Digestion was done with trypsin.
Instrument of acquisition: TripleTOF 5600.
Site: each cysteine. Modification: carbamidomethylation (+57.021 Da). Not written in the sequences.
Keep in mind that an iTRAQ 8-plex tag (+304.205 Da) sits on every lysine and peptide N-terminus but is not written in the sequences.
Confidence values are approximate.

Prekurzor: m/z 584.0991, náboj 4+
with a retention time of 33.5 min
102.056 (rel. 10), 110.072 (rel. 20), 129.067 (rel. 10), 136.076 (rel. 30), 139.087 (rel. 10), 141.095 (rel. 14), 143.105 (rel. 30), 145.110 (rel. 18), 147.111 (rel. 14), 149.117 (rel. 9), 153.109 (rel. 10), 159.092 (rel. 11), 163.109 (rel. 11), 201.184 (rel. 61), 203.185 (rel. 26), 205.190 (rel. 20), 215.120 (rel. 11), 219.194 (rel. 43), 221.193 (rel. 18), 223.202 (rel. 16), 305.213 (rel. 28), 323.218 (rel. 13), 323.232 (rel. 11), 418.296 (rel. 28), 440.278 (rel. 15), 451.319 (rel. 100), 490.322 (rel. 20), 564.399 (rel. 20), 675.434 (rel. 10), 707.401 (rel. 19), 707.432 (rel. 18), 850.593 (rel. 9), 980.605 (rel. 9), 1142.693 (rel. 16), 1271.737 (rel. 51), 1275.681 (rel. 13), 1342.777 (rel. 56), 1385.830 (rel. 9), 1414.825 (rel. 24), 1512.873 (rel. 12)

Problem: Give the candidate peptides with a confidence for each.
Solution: LKEYEAAVEQLK [0.99]

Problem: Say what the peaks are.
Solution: 136.076 [immonium Y]; 305.213 [intact tag]; 418.296 [b1+]; 451.319 [y1+]; 490.322 [b3++]; 564.399 [y2+]; 675.434 [y3-NH3+]; 707.401 [b7++]; 850.593 [b2+]; 1142.693 [b4+]; 1271.737 [b5+]; 1342.777 [b6+]; 1512.873 [b8+]

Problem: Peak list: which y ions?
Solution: y1 and y2.

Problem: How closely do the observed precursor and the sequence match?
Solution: m/z (calc) = 584.1015; error = -4.2 ppm.